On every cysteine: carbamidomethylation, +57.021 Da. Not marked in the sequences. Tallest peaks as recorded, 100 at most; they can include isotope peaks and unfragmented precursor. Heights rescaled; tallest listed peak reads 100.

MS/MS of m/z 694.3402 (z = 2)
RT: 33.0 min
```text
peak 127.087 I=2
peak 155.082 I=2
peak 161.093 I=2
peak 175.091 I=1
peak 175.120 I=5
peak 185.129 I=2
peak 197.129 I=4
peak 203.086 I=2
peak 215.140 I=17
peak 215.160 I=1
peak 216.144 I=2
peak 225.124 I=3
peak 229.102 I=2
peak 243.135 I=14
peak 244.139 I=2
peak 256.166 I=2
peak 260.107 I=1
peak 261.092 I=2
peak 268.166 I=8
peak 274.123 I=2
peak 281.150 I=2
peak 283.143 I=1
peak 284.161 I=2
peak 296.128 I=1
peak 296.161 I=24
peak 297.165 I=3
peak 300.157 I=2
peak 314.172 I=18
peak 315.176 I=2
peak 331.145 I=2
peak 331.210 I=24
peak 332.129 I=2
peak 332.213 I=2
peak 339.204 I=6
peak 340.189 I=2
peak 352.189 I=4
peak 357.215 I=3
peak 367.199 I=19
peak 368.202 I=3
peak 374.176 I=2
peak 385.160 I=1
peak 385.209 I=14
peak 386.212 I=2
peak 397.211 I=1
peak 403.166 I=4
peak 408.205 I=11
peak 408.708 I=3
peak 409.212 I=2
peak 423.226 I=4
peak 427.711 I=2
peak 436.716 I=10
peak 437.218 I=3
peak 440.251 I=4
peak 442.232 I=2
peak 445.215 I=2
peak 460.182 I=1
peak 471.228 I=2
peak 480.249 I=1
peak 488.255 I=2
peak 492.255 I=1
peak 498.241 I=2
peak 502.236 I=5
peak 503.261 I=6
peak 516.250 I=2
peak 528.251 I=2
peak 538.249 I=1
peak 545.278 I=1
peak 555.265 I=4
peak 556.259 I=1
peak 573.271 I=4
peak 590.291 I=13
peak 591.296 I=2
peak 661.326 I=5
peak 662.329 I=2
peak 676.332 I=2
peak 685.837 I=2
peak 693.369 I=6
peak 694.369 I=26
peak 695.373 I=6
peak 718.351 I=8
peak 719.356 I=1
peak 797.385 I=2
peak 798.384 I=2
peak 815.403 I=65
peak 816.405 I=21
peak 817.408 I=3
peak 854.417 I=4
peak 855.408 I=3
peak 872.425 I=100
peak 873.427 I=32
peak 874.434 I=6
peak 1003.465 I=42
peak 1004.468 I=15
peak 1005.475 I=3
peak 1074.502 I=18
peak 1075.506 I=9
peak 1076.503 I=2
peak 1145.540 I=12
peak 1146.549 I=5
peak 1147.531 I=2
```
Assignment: ELAAMGPGASGDGVR
ID confidence: almost certain
Molecular formula: C56H94N18O21S
Calculated mass: 1386.6562 Da
Intensity explained: 84%
Protein match: Sodium/glucose cotransporter 4 (SLC5A9, Q2M3M2)
Position in protein: 4-18
Stretches of unproven order: E1-L2, G11-D12, G13-V14
Peak identities: y10 = 872.425, y9 = 815.403, y11 = 1003.465, y10 M+1 = 873.427, b3-H2O = 296.161, y3 = 331.210, y9 M+1 = 816.405, b4-H2O = 367.199, y12 = 1074.502, b3 = 314.172, a2 = 215.140, y11 M+1 = 1004.468, b4 = 385.209, b2 = 243.135, y6 = 590.291, y13 = 1145.540, y9++ = 408.205, y10++ = 436.716, y12 M+1 = 1075.506, y8 = 718.351, y5 = 503.261, y10 M+2 = 874.434, y1 = 175.120, y7 = 661.326, y11++ = 502.236, y13 M+1 = 1146.549, y10-H2O = 854.417, b6 = 573.271, b6-H2O = 555.265, y11 M+2 = 1005.475, b2-H2O = 225.124, b3-H2O M+1 = 297.165, y9++ M+1 = 408.708, a4 = 357.215, y10++ M+1 = 437.218, y9 M+2 = 817.408, b4-H2O M+1 = 368.202, b5-H2O = 498.241, internal LAA = 256.166, internal AAMG = 331.145, y3 M+1 = 332.213, b9 = 798.384, y10-H2O++ = 427.711, y6 M+1 = 591.296, b3 M+1 = 315.176, a5 = 488.255, b4 M+1 = 386.212, a2 M+1 = 216.144, y12 M+2 = 1076.503, y9++ M+2 = 409.212, internal GP = 155.082, b5 = 516.250, internal AM = 203.086, y9-H2O = 797.385, internal LA = 185.129, y7 M+1 = 662.329, internal GP-CO = 127.087, b2 M+1 = 244.139, internal AAM = 274.123, y8 M+1 = 719.356, internal AM-CO = 175.091, internal GPGA = 283.143, internal AMG = 260.107, a6 = 545.278

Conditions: Sample source (organism): Homo sapiens. The proteins underwent trypsin digestion. Fragmented using HCD.